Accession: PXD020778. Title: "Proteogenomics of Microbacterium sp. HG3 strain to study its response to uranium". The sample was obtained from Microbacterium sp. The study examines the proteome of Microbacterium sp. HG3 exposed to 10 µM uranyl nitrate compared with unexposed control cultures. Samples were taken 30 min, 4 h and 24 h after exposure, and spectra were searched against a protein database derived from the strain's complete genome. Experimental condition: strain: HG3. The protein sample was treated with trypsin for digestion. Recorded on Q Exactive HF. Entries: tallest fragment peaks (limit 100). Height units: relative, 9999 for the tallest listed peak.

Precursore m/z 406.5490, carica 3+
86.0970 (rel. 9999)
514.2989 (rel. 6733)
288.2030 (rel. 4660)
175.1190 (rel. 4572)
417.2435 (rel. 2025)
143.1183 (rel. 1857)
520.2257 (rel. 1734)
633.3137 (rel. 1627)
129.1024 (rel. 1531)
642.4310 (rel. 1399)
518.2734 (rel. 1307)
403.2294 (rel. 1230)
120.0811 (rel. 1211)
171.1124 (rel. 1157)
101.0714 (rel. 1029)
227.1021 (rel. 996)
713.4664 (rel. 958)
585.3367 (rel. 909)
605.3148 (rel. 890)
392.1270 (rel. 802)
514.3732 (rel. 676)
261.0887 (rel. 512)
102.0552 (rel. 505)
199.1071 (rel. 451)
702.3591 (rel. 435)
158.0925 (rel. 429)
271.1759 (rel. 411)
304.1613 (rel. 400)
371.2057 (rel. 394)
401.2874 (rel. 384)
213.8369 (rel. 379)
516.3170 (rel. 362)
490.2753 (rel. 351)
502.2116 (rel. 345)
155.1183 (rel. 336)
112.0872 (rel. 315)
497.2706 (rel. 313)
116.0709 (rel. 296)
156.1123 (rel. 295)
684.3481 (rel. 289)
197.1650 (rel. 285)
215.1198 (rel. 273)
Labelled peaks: 175.1190 y_1 +R, 288.2030 y_2 +L, 417.2435 y_3 +E, 514.2989 y_4 +P, 585.3367 y_5 +A, 520.2257 b_4, 633.3137 b_5 +I, 158.0925 y_1-NH3, 271.1759 y_2-NH3, 497.2706 y_4-NH3, 502.2116 b_4-H2O, 605.3148 a_5, 199.1071 PE-CO internal, 227.1021 PE internal, 261.0887 ME internal, 86.0970 L/I immonium, 102.0552 E immonium, 112.0872 R-NH3 immonium
What it could be:
- KMMEIAPELR: 0.90
Mods: none; Formula: C52H92N14O15S2; Theoretical neutral mass: 1216.6308 Da; Mass error: -4.6 ppm; Intensity explained: 68%; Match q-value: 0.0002; Order not fixed by the main ion series: K1-E4
Apparently also in the isolation window: VRDFPSLVER (3+), giving 304.1613 y_2, 371.2057 b_3, 403.2294 y_3, 516.3170 y_4, 518.2734 b_4, 702.3591 b_6